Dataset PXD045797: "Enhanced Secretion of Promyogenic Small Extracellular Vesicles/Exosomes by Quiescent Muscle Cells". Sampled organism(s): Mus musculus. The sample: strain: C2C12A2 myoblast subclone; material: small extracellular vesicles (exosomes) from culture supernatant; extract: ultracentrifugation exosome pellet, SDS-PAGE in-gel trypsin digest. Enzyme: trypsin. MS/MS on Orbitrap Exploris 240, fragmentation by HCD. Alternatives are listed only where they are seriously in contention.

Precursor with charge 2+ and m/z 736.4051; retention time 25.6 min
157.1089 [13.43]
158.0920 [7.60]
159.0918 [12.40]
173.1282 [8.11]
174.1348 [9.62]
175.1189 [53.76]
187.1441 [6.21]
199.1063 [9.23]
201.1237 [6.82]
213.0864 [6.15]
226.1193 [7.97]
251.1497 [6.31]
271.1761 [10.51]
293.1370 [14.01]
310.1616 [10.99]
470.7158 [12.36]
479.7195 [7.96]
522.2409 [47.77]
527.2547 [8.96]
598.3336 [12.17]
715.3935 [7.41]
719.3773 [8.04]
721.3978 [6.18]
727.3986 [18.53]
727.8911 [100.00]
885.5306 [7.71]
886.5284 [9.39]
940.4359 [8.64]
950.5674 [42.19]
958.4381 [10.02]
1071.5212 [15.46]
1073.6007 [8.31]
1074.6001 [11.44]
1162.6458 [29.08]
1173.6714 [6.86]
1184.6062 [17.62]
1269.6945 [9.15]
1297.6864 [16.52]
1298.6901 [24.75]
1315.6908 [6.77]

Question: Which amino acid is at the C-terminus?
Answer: It is arginine (R).

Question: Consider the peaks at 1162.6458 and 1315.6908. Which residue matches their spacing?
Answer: The separation is 153.0450, consistent with histidine (H) with oxidation at residue mass 153.0538.

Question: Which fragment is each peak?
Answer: [(175.1189, "y_1 +R"), (950.5674, "y_8"), (1162.6458, "y_10 +PD"), (1315.6908, "y_11 +H(ox)"), (310.1616, "b_2 +RH(ox)"), (522.2409, "b_4 +PD"), (958.4381, "b_8"), (479.7195, "b_8^2"), (1071.5212, "b_9 +L"), (1184.6062, "b_10 +L"), (1297.6864, "b_11 +L"), (157.1089, "y_1-H2O"), (158.0920, "y_1-NH3"), (271.1761, "y_2-NH3"), (293.1370, "b_2-NH3"), (470.7158, "b_8-H2O^2"), (527.2547, "b_9-H2O^2"), (1269.6945, "a_11"), (727.3986, "p-H2O^2"), (727.8911, "p-NH3^2"), (173.1282, "SL-CO internal"), (201.1237, "SL internal"), (213.0864, "PD internal"), (1298.6901, "b_11 isotope")]

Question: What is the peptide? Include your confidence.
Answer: RH(ox)PDYSVSLLLR (confidence 90%)

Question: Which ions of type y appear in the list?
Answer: y1, y8, y10 and y11.

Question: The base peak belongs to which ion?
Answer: The annotation at m/z 727.8911 is p-NH3^2, which stands for the whole peptide after loss of ammonia.

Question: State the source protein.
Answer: Albumin (Alb, P07724), residues 361 to 372.

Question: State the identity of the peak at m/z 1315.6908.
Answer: The ion y_11 gives the peak at m/z 1315.6908; it corresponds to the last 11 residues (HPDYSVSLLLR), charge 1+.